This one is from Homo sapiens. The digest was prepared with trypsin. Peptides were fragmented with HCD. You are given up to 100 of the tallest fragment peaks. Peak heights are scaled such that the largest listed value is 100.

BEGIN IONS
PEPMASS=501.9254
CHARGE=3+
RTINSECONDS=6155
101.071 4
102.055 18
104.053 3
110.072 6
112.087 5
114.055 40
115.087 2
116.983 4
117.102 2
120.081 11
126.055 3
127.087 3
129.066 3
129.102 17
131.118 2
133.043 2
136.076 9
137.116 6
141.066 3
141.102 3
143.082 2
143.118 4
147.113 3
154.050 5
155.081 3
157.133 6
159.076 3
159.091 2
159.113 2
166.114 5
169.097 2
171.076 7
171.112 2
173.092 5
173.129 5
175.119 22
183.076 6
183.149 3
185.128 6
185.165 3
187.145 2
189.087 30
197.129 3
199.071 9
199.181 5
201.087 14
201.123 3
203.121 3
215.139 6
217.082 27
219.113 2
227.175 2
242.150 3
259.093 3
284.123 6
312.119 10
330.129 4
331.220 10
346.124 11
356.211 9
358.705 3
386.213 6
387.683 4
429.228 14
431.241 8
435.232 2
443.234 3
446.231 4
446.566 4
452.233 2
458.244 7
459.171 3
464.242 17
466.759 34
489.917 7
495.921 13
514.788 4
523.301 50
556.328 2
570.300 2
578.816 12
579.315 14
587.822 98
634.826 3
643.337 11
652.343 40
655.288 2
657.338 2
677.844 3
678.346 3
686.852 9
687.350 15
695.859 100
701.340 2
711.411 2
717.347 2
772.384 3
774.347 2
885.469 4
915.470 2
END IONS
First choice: [Acetyl]-ASEELAC[Carbamidomethyl]KLERR
Confidence in the match: very strong
Mods: acetylation on the N-terminus and carbamidomethylation on C7
Precursor error: +2.2 ppm
Intensity explained: 73%
Organism: Homo sapiens
Observed mass: 1502.754 Da
Order taken from the database: C7-E10
Fragment assignments: y1 at 175.119; y2 at 331.220; y2++ at 166.114; y6++ at 431.241; y7++ at 466.759; y8++ at 523.301; y9++ at 587.822; y10++ at 652.343; y10+++ at 435.232; y11++ at 695.859; y11+++ at 464.242; b1 at 114.055; b2 at 201.087; b3 at 330.129; b4 at 459.171; y3-NH3 at 443.234; y7-NH3++ at 458.244; y8-NH3++ at 514.788; y9-H2O++ at 578.816; y10-H2O++ at 643.337; y11-H2O++ at 686.852; y11-NH3++ at 687.350; b2-H2O at 183.076; b3-H2O at 312.119; a2 at 173.092; precursor-H2O+++ at 495.921; internal-LA-CO at 157.133; internal-LA at 185.128; internal-SE-CO at 189.087; internal-SE-H2O at 199.071; internal-SE at 217.082; internal-EE at 259.093; internal-SEE at 346.124; imm(E) at 102.055; imm(R-NH3) at 112.087; imm(C(cam)) at 133.043; y9-H2O++ isotope at 579.315